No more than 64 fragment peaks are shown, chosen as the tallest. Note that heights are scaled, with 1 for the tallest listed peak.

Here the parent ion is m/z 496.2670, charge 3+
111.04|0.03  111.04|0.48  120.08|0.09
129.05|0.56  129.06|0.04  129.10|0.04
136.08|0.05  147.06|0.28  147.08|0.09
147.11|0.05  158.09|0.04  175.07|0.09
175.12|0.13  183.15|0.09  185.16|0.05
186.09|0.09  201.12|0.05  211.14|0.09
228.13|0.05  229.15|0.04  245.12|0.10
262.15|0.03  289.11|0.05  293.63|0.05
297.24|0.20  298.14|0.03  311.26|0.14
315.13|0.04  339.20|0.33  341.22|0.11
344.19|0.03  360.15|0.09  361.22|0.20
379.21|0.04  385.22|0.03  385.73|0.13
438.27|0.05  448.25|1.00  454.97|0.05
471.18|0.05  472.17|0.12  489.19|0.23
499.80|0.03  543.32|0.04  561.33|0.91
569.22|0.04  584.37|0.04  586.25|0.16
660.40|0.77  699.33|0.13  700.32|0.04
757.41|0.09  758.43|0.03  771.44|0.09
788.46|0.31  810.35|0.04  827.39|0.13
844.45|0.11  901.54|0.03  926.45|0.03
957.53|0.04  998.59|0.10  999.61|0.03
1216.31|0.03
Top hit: SSNAEPLQVLSVSR (confidence 0.99)
Molecular formula: C62H107N19O23; Precursor mass error: +0.3 ppm; Bonds covered: 12 of 13; Protein match: Chymotrypsin-like protease CTRL-1 (CTRL, P40313); Residues: 93-106; Neutral mass: 1485.779 Da; Order not fixed by the main ion series: none
Peak identities: a2 = 147.08; y1-NH3 = 158.09; b2 = 175.07; y1 = 175.12; int. PL-CO = 183.15; int. NA = 186.09; int. LS = 201.12; int. PL = 211.14; int. QV = 228.13; y2-NH3 = 245.12; y2 = 262.15; b3 = 289.11; int. AEP = 298.14; int. NAE = 315.13; int. PLQ = 339.20; int. LQV = 341.22; y3-NH3 = 344.19; b4 = 360.15; y3 = 361.22; y7-H2O 2+ = 385.73; int. PLQV = 438.27; y4 = 448.25; b5-H2O = 471.18; b5-NH3 = 472.17; b5 = 489.19; y9 2+ = 499.80; y5-H2O = 543.32; y5 = 561.33; b6-NH3 = 569.22; b6 = 586.25; y6 = 660.40; b7 = 699.33; y7-NH3 = 771.44; y7 = 788.46; b8-NH3 = 810.35; b8 = 827.39; y8 = 901.54; b9 = 926.45; y9 = 998.59

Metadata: Species sampled: Homo sapiens. Digested with trypsin. Fragmentation type: HCD.